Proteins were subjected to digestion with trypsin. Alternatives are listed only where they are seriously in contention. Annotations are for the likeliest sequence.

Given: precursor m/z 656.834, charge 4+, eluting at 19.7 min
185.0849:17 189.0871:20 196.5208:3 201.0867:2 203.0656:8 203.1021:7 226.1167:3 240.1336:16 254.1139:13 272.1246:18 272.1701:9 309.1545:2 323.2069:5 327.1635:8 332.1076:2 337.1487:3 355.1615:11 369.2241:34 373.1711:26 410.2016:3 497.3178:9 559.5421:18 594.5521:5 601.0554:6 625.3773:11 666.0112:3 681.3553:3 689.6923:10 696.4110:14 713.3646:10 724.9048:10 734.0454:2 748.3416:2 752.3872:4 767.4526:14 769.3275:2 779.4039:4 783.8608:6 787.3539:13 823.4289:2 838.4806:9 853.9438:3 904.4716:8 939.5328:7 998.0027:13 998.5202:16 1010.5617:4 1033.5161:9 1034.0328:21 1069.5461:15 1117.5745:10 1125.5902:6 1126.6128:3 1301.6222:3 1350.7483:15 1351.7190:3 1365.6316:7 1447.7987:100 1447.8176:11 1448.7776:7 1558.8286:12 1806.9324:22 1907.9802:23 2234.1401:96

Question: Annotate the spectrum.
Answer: 272.1701 y2; 369.2241 y3; 497.3178 y4; 625.3773 y5; 696.4110 y6; 767.4526 y7; 838.4806 y8; 939.5328 y9; 1010.5617 y10; 1125.5902 y11; 1350.7483 y13; 1447.7987 y14; 1806.9324 y17; 1907.9802 y18; 998.0027 y19^2+; 1033.5161 y20^2+; 2234.1401 y22; 1117.5745 y22^2+; 189.0871 b2; 1558.8286 y15-H2O; 272.1246 b3-H2O; 373.1711 b4-H2O; 203.1021 internal-TT; 240.1336 internal-PAA; 323.2069 internal-PPK; 327.1635 internal-PAAS

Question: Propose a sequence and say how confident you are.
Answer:
1. TSTTPAASTTEEPPKDATAAAQKPPR (99%)

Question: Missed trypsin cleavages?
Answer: 1, located after K15.

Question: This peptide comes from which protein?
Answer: SRP9 domain-containing protein (SMACR_02160, A0A8S8ZYP5), residues 70 to 95.